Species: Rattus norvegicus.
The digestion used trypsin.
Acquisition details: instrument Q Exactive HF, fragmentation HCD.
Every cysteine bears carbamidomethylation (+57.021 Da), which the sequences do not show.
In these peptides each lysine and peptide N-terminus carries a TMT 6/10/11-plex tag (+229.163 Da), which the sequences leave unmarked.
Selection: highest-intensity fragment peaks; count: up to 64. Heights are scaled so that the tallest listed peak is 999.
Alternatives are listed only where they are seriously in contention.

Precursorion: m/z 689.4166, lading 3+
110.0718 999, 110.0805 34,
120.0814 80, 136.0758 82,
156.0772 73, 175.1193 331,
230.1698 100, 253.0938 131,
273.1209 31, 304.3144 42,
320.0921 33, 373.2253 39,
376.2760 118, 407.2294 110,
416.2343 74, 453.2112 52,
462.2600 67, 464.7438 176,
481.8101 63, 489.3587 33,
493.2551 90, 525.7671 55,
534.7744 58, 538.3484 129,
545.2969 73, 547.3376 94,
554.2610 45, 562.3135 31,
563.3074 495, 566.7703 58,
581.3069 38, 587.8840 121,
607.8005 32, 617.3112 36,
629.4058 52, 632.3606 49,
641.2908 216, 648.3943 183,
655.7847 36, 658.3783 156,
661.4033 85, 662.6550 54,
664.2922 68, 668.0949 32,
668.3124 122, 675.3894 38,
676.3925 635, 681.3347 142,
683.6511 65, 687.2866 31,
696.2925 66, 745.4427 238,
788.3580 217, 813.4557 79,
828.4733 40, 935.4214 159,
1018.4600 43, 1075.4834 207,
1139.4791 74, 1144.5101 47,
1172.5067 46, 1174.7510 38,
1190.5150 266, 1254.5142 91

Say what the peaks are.
120.0814 -> imm. F; 230.1698 -> whole tag; 373.2253 -> y6²⁺; 376.2760 -> y1; 481.8101 -> b4²⁺; 538.3484 -> b5²⁺; 547.3376 -> y4; 587.8840 -> b6²⁺; 648.3943 -> y5; 661.4033 -> b7²⁺; 745.4427 -> y6; 828.4733 -> y7-CH4SO; 1174.7510 -> b6

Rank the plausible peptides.
* KDIFLVM(+15.99)PTGGGK: 99%

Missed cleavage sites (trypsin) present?
Missed after K1; count 1.

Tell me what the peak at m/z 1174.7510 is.
Peak at m/z 1174.7510, assigned b6: the first 6 residues (KDIFLV), charge 1+.

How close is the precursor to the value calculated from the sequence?
The m/z calculates to 689.4144, so the error is +3.2 ppm.